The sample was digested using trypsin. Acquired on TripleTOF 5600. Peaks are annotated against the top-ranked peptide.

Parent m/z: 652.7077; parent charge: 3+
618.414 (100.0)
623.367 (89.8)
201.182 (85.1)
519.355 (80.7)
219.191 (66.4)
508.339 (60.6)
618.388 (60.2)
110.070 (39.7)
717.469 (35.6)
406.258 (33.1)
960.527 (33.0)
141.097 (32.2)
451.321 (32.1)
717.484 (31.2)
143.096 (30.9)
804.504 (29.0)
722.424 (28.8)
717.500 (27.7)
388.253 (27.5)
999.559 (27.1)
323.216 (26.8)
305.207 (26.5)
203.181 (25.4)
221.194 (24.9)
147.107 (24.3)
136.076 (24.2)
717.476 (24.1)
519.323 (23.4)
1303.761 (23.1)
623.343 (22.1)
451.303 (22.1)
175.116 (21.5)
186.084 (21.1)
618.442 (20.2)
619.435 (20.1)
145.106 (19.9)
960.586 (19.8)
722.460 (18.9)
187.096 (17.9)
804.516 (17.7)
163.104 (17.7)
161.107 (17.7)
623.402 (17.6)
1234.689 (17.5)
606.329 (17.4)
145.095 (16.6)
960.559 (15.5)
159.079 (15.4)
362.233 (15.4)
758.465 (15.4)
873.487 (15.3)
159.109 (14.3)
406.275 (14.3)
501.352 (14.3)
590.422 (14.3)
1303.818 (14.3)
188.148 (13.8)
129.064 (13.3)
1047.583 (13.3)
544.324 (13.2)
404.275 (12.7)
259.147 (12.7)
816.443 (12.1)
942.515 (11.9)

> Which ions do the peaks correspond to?
y1 +K(+304.21) 451.321, y2 +G 508.339, y3 +N(+0.98) 623.367, y4 +V 722.424, b1 +(+304.21)-T 406.258, b2 +I 519.355, b3 +V 618.414, b4 +V 717.484, b5 +S 804.516, b10 1234.689, y3-NH3 606.329, y8-H2O 1047.583, b7-H2O 960.559, a3 590.422

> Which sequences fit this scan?
(+304.21)-TIVVSSSAGQVN(+0.98)GK(+304.21) [confident]

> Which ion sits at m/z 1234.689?
m/z 1234.689 is b10: the first 10 residues (TIVVSSSAGQ), charge 1+.